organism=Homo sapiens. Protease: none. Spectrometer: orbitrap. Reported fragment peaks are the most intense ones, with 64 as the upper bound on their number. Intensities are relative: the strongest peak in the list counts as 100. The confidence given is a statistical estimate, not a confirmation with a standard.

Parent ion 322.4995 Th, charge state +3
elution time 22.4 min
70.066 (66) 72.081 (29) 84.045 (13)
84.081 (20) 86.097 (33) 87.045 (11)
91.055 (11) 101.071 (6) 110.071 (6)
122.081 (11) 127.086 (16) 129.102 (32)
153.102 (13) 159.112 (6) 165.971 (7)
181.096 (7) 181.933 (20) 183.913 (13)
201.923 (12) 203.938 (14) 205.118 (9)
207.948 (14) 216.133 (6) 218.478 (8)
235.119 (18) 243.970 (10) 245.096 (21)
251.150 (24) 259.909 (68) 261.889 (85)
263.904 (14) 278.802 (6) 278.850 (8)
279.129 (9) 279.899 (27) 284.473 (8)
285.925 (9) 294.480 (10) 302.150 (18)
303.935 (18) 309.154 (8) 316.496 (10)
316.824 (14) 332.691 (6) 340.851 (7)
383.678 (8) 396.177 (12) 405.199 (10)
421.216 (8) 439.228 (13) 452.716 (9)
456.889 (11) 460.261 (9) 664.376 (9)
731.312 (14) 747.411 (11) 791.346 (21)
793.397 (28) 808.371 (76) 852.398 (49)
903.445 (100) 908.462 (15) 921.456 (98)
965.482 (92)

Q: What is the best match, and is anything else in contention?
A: GPM[Oxidation]PKPHSV (85%)

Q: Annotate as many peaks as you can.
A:
mz,ion
70.066,imm. P
72.081,imm. V
84.081,imm. K-NH3
110.071,imm. H
127.086,a2
205.118,y2
316.496,precursor-H2O+++
316.824,precursor-NH3+++
332.691,y6++
421.216,y4-H2O
439.228,y4
664.376,y6
747.411,y7-CH4SO
793.397,y7-H2O
908.462,y8
965.482,precursor

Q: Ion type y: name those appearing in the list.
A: y2, y4, y6 and y8.

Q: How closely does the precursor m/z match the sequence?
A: Since the calculated m/z is 322.5006, the error works out to -3.5 ppm.